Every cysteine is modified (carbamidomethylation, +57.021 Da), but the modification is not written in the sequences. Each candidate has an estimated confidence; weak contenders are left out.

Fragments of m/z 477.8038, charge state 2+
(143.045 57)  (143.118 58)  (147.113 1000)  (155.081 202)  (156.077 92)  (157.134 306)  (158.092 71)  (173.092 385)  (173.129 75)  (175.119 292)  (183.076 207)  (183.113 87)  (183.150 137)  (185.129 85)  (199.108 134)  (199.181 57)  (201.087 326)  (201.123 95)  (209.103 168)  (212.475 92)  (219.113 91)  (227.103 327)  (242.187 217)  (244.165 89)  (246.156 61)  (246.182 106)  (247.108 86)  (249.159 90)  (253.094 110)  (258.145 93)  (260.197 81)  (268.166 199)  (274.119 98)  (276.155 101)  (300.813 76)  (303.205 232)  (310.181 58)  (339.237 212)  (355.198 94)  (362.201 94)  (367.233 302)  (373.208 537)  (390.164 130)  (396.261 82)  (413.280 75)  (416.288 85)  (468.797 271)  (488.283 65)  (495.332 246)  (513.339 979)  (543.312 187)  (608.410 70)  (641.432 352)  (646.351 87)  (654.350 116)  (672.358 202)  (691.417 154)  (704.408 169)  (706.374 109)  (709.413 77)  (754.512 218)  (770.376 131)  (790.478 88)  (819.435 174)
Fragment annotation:
* 147.113 = y1
* 246.182 = y2
* 303.205 = y3
* 416.288 = y4
* 513.339 = y5
* 641.432 = y6
* 754.512 = y7
* 413.280 = y8^2
* 201.087 = b2
* 709.413 = b7
* 183.076 = b2-H2O
* 691.417 = b7-H2O
* 790.478 = b8-H2O
* 173.092 = a2
* 468.797 = precursor-H2O^2
* 157.134 = int. AL-CO
* 185.129 = int. AL
* 242.187 = int. LK
* 268.166 = int. PLG
* 339.237 = int. LKP
* 367.233 = int. PLGV
* 396.261 = int. KPLG
Best match: EALKPLGVK
Estimated probability: 99%
Also possible: none
Mods: none
Share of listed intensity explained: 52%
Bond coverage: 8 of 8
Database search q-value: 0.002
Protein match: Fatty acid synthase (Fasn, P12785)
Residues: 525-533
Peptide ends: one end was not made by the enzyme

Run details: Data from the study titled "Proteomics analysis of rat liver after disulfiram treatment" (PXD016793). Species of origin: Rattus norvegicus. Sample details: strain: Sprague-Dawley; material: liver; treatment: none (standard diet alone); dose: 0 mg/kg body weight; medium: standard diet; time: 12 weeks. Digestion enzyme: trypsin. Peptides were fragmented with HCD and the spectra were recorded on Q Exactive.